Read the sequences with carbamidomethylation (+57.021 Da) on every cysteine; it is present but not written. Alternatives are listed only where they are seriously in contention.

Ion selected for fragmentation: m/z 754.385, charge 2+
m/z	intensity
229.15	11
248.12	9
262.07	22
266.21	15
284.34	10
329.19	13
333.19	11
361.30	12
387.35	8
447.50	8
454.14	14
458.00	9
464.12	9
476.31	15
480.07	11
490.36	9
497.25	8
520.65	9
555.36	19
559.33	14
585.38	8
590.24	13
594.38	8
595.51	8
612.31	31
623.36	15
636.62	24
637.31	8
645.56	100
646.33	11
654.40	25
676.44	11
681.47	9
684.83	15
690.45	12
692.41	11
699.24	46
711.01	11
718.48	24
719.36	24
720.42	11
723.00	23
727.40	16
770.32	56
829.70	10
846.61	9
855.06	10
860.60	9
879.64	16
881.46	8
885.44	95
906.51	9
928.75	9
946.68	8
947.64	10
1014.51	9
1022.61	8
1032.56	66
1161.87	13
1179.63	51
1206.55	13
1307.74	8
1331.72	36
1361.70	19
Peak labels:
- y2+, 284.34
- y5+, 555.36
- y6+, 612.31
- y7+, 699.24
- y8+, 770.32
- y9+, 885.44
- y10+, 1032.56
- y11+, 1179.63
- y12+, 1307.74
- y12++, 654.40
- y13++, 711.01
- b3+, 329.19
- b4+, 476.31
- b5+, 623.36
- b13+, 1361.70
- y2-H2O+, 266.21
- y6-H2O+, 594.38
- y10-H2O+, 1014.51
- y12-H2O++, 645.56
- b12-H2O+, 1206.55
- b13++ or y7-H2O+, 681.47
Candidate: SLQFFDASGTAVHK
Match confidence: 0.99
Not ruled out: none in contention
Modifications: none | Calculated mass: 1506.7467 Da | Bonds covered: 11 of 13 | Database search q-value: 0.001 | Protein: Hemin transport protein HemS (hemS, Q1DCP8) | Position in protein: 135-148 | Order taken from the database: T10-V12

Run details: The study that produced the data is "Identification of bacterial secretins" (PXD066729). Sample details: organism: Myxococcus xanthus; strain: DK1622; material: cell envelope. The digestion used trypsin. Mass spectrometer LTQ Orbitrap Elite, fragmentation CID. MS2 resolution: low (0.5 m/z tolerance).